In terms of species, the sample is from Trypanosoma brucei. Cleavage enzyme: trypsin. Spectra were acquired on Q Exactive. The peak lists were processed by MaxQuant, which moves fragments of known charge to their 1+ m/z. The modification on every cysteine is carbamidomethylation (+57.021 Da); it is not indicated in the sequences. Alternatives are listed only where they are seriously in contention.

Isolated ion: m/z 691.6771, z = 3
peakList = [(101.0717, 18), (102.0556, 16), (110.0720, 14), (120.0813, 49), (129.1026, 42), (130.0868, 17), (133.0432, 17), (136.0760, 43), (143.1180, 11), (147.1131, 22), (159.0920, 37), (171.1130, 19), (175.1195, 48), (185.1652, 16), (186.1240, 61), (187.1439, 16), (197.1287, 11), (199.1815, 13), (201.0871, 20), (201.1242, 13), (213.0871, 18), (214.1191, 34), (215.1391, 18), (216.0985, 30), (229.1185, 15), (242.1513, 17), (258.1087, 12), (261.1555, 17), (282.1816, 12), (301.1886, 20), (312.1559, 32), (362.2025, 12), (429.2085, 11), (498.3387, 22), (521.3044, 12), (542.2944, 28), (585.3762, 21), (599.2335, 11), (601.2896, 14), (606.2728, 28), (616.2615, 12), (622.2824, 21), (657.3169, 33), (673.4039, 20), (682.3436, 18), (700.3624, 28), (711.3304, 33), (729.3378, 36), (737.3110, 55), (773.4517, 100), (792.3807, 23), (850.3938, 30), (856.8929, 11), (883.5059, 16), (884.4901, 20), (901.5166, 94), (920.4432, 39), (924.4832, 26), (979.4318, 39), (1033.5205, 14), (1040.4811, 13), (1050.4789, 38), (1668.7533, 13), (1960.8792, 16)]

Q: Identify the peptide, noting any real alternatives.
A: NVSQIPDVAVAELMEDTNK 99%

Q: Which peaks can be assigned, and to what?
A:
y1: 147.1131
y2: 261.1555
y3: 362.2025
y5: 606.2728
y6: 737.3110
y7: 850.3938
y8: 979.4318
y9: 1050.4789
b2: 214.1191
b4: 429.2085
b5: 542.2944
b9: 924.4832
y1-H2O: 129.1026
y1-NH3: 130.0868
a2: 186.1240
int. AVA: 242.1513
int. PDV: 312.1559
imm Q: 101.0717
imm E: 102.0556

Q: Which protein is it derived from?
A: Dynein heavy chain, putative (Tb11.02.0760, Q386I6), residues 134 to 152.

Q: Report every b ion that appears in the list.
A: b2, b4, b5 and b9.